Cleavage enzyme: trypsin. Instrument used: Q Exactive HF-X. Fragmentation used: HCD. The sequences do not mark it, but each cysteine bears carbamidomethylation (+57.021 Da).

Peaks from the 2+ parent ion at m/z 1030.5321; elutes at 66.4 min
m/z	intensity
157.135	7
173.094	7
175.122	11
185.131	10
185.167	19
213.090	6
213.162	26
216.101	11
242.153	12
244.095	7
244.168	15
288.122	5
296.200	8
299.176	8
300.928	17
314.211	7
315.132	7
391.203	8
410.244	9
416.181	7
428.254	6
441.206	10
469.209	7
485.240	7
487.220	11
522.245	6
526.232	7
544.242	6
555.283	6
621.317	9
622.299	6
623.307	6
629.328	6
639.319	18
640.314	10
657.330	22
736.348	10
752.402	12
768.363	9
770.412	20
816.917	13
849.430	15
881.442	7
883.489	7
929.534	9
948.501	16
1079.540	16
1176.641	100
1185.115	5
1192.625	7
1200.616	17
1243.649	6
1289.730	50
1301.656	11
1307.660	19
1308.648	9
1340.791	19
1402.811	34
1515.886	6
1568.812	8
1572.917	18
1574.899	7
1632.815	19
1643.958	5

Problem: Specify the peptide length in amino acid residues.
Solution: 18 residues.

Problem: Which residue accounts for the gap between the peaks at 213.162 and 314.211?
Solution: The separation is 101.049, consistent with threonine (T) at residue mass 101.048.

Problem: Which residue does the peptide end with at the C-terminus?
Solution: K (lysine).

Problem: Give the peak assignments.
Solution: 244.168 [y_2+] | 391.203 [y_3+] | 522.245 [y_4+] | 621.317 [y_5+] | 736.348 [y_6+] | 849.430 [y_7+] | 948.501 [y_8+] | 1079.540 [y_9+] | 1192.625 [y_10+] | 1307.660 [y_11+] | 1632.815 [y_14+] | 816.917 [y_14++] | 213.162 [b_2+] | 314.211 [b_3+] | 428.254 [b_4+] | 1243.649 [y_11-CH4SO+] | 296.200 [b_3-H2O+] | 410.244 [b_4-H2O+] | 623.307 [b_6-NH3+] | 185.167 [a_2+] | 441.206 [int(PDID)]

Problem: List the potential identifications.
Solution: IVTNPDIDLMVLDVMM[Oxidation]PK [0.85]
Likely co-fragmented peptide: TADQAGLIIPVVISVYEDR, 2+, precursor 1030.07. Ions: 173.094 [b_2+] | 175.122 [y_1+] | 288.122 [b_3+] | 416.181 [b_4+] | 487.220 [b_5+] | 544.242 [b_6+] | 657.330 [b_7+] | 768.363 [y_6+] | 770.412 [b_8+] | 881.442 [y_7+] | 1176.641 [y_10+] | 1289.730 [y_11+] | 1402.811 [y_12+] | 1515.886 [y_13+] | 1572.917 [y_14+] | 1643.958 [y_15+]